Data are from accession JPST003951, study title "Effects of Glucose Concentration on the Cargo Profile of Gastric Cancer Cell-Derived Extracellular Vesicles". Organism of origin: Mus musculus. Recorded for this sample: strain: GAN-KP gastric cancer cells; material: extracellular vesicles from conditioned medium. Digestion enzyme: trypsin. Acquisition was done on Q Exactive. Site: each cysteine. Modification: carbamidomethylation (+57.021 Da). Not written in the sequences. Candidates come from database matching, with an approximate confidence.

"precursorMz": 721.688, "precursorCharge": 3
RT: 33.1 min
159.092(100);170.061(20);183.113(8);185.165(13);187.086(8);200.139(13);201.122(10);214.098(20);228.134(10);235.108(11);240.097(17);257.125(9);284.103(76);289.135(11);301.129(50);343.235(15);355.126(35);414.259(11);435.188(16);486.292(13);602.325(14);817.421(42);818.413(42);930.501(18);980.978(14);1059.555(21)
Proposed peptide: WNIDSSCKLELSQNQNVK (90%)
Modified residues: only the fixed ones; Molecular formula: C91H147N27O32S; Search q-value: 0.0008; Precursor neutral mass: 2162.042 Da
Explained peaks:
W immonium: 159.092
int(LS-H2O): 183.113
int(NI-CO): 200.139
int(LS): 201.122
int(NI): 228.134
b2-NH3: 284.103
int(CK): 289.135
b2: 301.129
y5: 602.325
y7: 817.421
y8: 930.501
y9: 1059.555